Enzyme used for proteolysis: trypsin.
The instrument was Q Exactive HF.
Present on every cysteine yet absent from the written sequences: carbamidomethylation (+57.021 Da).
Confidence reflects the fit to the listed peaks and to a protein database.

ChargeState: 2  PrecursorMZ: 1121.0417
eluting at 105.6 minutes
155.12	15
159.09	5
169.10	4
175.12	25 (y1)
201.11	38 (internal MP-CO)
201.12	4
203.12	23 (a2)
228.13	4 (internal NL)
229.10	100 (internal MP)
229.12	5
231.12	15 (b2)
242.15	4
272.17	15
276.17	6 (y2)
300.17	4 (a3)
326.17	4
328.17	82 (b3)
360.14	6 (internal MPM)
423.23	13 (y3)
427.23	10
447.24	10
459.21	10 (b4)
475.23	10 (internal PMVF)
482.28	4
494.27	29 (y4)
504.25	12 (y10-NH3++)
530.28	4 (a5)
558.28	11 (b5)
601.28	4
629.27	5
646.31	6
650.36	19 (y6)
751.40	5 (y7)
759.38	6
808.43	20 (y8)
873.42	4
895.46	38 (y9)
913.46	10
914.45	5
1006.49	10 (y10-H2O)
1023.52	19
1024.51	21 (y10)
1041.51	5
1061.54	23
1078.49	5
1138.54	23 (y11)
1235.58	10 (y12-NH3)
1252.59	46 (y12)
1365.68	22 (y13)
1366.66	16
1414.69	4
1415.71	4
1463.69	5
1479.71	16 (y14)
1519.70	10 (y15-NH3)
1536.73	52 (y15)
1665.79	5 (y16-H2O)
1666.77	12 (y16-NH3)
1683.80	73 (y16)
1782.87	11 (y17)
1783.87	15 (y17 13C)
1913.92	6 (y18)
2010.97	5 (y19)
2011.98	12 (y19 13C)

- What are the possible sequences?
    VMPMVFGNLNNESGTGVAFTR: firm

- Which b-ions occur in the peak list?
  b2, b3, b4 and b5.